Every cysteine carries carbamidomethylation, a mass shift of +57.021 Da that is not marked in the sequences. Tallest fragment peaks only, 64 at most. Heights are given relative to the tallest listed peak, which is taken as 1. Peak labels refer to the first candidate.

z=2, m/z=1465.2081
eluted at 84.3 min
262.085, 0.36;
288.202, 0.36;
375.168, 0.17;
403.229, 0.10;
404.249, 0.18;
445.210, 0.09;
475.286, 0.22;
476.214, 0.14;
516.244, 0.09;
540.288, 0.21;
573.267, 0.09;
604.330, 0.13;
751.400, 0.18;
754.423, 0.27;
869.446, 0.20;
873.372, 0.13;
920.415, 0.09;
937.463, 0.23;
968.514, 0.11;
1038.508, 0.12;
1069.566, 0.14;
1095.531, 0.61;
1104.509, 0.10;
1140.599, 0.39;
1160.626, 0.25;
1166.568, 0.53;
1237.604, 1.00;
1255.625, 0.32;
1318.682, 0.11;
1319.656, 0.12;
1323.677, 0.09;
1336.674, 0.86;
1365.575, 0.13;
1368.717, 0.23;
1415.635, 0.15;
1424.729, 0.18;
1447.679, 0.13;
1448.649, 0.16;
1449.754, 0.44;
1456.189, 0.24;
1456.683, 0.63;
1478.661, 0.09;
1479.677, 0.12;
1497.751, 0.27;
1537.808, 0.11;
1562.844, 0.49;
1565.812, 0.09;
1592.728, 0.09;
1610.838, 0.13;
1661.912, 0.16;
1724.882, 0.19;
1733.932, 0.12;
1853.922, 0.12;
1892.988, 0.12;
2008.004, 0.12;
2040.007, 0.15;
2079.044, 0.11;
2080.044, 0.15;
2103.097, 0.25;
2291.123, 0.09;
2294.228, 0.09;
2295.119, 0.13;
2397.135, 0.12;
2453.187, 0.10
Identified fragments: 288.202 -> y2 +LR, 403.229 -> y3 +D, 540.288 -> y4 +H, 754.423 -> y6 +TI, 869.446 -> y7 +D, 968.514 -> y8 +V, 1069.566 -> y9 +T, 1140.599 -> y10 +A, 1255.625 -> y11 +D, 1368.717 -> y12 +I, 1497.751 -> y13 +E, 1610.838 -> y14 +L, 1724.882 -> y15 +N, 1853.922 -> y16 +E, 2040.007 -> y17 +W, 2397.135 -> y21, 445.210 -> b4-NH3, 516.244 -> b5-NH3, 573.267 -> b6-NH3, 873.372 -> b9-NH3, 1456.189 -> precursor-H2O²⁺, 1456.683 -> precursor-NH3²⁺
Putative peptide: QYGLAGANDWENLEIDATVDTIHDLR - confident
Modified residues: none
Formula: C127H193N35O45
Share of listed intensity explained: 34%
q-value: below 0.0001
Taxon: Nasonia vitripennis
Precursor neutral mass: 2928.402 Da

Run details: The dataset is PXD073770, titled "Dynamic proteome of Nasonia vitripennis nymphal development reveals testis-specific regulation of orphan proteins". Species of origin: Nasonia vitripennis. Digestion enzyme: trypsin. MS instrument: Q Exactive HF.